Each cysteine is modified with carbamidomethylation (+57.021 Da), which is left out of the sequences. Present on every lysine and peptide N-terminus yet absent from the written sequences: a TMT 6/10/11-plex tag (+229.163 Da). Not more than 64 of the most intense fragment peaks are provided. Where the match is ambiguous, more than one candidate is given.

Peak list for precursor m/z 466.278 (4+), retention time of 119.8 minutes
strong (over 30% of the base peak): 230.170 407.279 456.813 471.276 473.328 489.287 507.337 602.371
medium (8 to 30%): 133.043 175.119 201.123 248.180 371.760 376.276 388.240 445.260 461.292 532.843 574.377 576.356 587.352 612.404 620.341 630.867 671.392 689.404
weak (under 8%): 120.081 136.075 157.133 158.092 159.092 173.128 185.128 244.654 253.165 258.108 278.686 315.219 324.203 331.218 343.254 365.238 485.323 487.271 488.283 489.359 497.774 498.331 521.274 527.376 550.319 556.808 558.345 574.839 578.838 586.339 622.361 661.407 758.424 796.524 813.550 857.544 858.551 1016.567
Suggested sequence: TGTLSCTVALRPK, probability 99%
Modified residues: only the fixed ones
Chemical formula: C75[13C]8H146N20[15N]2O23S
Calculated monoisotopic mass: 1861.0861 Da
Share of listed intensity explained: 76%
Bond coverage: 12 of 12
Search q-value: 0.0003
Species: Homo sapiens
Neutral mass: 1861.083 Da
Order taken from the database: none
Peaks accounted for: b3 = 489.287, y7++ = 507.337, intact tag = 230.170, y5++ = 407.279, y2 = 473.328, y6++ = 456.813, b4 = 602.371, b3-H2O = 471.276, y1 = 376.276, y9++ = 630.867, a3 = 461.292, y8++ = 587.352, b2 = 388.240, a4 = 574.377, b5-H2O = 671.392, Imm-C(cam) = 133.043, y4++ = 371.760, y3-NH3 = 612.404, b5 = 689.404, internal LS = 201.123, b1 = 331.218, internal LS-CO = 173.128, y5 = 813.550, y7-H2O++ = 498.331, y5-NH3 = 796.524, y3++ = 315.219, internal AL-CO = 157.133, y8-NH3++ = 578.838, a5 = 661.407, internal AL = 185.128, y9-NH3++ = 622.361

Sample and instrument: Species: Homo sapiens. Sample details: material: lung tissue; clinical group: never-smoker lung adenocarcinoma without EGFR or ALK alteration; extract: tryptic peptides, high-pH reversed-phase fraction, global proteome; fraction: 19. The protein sample was treated with trypsin for digestion. MS/MS on Q Exactive, fragmentation by HCD.